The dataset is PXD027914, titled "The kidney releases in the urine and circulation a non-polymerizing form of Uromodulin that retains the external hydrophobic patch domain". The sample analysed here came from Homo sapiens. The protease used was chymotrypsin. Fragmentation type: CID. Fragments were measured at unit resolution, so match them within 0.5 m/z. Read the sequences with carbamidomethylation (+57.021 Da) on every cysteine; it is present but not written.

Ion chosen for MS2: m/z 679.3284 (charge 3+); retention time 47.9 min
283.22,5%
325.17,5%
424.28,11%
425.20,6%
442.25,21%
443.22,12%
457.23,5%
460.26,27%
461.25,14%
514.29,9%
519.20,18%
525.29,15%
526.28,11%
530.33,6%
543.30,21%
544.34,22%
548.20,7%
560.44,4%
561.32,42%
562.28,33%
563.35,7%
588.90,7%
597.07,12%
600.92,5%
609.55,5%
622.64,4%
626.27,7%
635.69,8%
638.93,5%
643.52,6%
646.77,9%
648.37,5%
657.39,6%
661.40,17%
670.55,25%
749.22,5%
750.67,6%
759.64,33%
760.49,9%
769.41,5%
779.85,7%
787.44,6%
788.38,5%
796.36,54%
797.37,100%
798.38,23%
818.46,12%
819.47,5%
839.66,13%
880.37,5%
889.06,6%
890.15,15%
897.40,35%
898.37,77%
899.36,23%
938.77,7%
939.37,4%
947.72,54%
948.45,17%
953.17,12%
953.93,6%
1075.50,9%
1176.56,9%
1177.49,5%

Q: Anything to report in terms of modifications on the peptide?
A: Yes, list oxidation on M10.

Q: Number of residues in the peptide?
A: Length: 19 residues.

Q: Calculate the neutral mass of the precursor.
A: The m/z less the proton mass (1.00728), all multiplied by 3, is 2034.963 Da.

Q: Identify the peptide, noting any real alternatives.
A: AADTCPEVKM[+15.9949]VGLEGSDKL
Match probability: 99%

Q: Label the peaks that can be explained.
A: y5 or b5 = 519.20 | b10++ = 560.44 | y11++ = 597.07 | b11-H2O++ = 600.92 | b18+++ = 635.69 | y12++ = 646.77 | y6 = 648.37 | y14++ or b14++ = 759.64 | y8 = 818.46 | y8 isotope = 819.47 | y15++ = 839.66 | b17++ = 889.06 | y16++ = 890.15 | y17++ = 947.72 | b18++ = 953.17